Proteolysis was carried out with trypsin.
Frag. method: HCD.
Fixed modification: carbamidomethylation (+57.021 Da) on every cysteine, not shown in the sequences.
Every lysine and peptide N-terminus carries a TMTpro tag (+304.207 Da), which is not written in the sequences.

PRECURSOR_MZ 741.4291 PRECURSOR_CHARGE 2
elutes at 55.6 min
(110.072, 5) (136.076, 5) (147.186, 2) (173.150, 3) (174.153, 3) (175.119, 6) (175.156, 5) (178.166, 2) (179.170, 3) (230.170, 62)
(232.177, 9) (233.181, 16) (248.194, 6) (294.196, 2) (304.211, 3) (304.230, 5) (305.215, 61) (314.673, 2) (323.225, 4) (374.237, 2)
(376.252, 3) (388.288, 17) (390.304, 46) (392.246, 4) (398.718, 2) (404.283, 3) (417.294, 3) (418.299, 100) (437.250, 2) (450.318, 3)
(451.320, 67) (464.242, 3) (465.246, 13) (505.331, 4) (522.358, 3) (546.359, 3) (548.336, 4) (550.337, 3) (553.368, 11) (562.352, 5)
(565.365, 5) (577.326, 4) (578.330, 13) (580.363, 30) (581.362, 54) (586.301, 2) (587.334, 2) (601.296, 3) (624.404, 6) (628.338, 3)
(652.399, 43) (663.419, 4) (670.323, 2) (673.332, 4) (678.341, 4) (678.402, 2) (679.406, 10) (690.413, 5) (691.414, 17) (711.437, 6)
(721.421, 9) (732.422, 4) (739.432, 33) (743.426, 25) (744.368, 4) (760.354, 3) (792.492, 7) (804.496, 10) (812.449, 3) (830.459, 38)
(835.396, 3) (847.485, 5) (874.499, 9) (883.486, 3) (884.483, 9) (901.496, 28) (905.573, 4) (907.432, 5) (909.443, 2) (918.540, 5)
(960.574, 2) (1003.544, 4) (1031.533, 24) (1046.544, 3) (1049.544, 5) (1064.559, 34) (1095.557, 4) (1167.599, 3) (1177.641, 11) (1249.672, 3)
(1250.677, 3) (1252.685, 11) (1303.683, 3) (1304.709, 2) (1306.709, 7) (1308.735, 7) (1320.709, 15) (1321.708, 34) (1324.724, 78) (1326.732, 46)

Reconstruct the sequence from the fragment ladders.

The precursor is at m/z 741.4291, its charge is 2+, and its neutral mass is 1480.844 Da.

The y-ion series, read from the C-terminus, with a start of 19.018 (water plus a proton):
y1 451.320: +432.302 = K(+304.21)
y2 580.363: +129.043 = E
y3 743.426: +163.063 = Y
y4 830.459: +87.033 = S
y5 901.496: +71.037 = A
y6 1064.559: +163.063 = Y
The last y ion falls 417.29 short of MH+, which corresponds to L/I with the terminal +304.21

Reading from the N-terminal end, the b series starts at a proton (1.007):
b1 418.299: +417.292 = L/I with the terminal +304.21
b2 581.362: +163.063 = Y
b3 652.399: +71.037 = A
b4 739.432: +87.033 = S
b6 1031.533: +292.101 = possibly E + Y (order not shown)
From: last b ion; to: whole peptide (MH+ - H2O); difference: 432.31 = K(+304.21)

LYASYEK, calculated mass 1480.842 Da, is the peptide that was matched. The steps do not tell L from I, so the letters chosen there are not shown by the ladders.

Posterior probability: 99%
Marked peaks: 418.299 b(1), 451.320 y(1), 305.215 tag ion, 581.362 b(2), 390.304 a(1), 652.399 b(3), 830.459 y(4), 1064.559 y(6), 739.432 b(4), 580.363 y(2), 901.496 y(5), 743.426 y(3), 1031.533 b(6), 553.368 a(2), 884.483 b(5)-H2O, 721.421 b(4)-H2O, 624.404 a(3), 711.437 a(4), 562.352 y(2)-H2O, 136.076 Y immonium, 1003.544 a(6), 732.422 prec-H2O++, 1046.544 y(6)-H2O, 883.486 y(5)-H2O, 812.449 y(4)-H2O
Likely interfering peptide: CIIINNK, charge 2, m/z 741.95; its peaks: 565.365 y(2), 578.330 b(2), 679.406 y(3), 691.414 b(3), 792.492 y(4), 804.496 b(4), 905.573 y(5), 918.540 b(5)